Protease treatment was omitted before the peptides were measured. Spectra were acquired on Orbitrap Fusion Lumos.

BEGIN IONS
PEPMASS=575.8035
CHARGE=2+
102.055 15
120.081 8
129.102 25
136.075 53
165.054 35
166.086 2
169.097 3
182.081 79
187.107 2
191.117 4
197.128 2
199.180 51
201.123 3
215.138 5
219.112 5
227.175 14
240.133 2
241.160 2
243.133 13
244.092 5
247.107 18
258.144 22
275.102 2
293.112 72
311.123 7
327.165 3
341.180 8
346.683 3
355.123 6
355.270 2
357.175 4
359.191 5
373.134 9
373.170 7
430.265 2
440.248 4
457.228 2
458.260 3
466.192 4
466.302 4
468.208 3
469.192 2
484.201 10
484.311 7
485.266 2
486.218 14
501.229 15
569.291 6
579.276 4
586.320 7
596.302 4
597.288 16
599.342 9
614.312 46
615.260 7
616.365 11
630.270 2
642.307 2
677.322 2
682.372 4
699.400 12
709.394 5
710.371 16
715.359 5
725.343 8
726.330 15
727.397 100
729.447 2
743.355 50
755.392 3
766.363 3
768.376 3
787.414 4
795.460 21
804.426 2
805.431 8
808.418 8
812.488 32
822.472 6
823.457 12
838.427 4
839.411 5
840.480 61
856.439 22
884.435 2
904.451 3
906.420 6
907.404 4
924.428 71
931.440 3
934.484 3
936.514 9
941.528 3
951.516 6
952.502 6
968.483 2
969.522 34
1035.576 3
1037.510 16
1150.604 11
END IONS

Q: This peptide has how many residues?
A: 9 residues in total.

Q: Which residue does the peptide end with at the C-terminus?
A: Tyrosine [Y].

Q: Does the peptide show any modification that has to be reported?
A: No modifications to list.

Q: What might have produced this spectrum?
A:
- LIKEDQLEY (confidence 0.99)

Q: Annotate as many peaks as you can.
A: 102.055 [imm. E], 136.075 [imm. Y], 182.081 [y1+], 199.180 [a2+], 215.138 [int LE-CO], 227.175 [b2+], 240.133 [int KE-H2O], 243.133 [int LE], 244.092 [int DQ], 258.144 [int KE], 293.112 [y2-H2O+], 311.123 [y2+], 355.123 [int EDQ-H2O], 355.270 [b3+], 357.175 [int DQL], 373.134 [int EDQ], 373.170 [int KED], 466.302 [b4-H2O+], 484.311 [b4+], 485.266 [b8++], 486.218 [int EDQL], 501.229 [int KEDQ], 599.342 [b5+], 699.400 [a6+], 710.371 [b6-NH3+], 727.397 [b6+], 812.488 [a7+], 822.472 [b7-H2O+], 823.457 [b7-NH3+], 840.480 [b7+], 906.420 [y7-H2O+], 907.404 [y7-NH3+], 924.428 [y7+], 941.528 [a8+], 951.516 [b8-H2O+], 952.502 [b8-NH3+], 969.522 [b8+], 1037.510 [y8+], 1150.604 [parent+]

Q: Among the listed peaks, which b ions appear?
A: b2, b3, b4, b5, b6, b7 and b8.

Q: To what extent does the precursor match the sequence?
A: Computed m/z 575.8032, giving +0.6 ppm error.

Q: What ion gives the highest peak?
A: The annotation at m/z 727.397 is b6+, which stands for the first 6 residues (LIKEDQ), charge 1+.

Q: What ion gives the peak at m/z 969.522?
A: At m/z 969.522: b8+, corresponding to the first 8 residues (LIKEDQLE), charge 1+.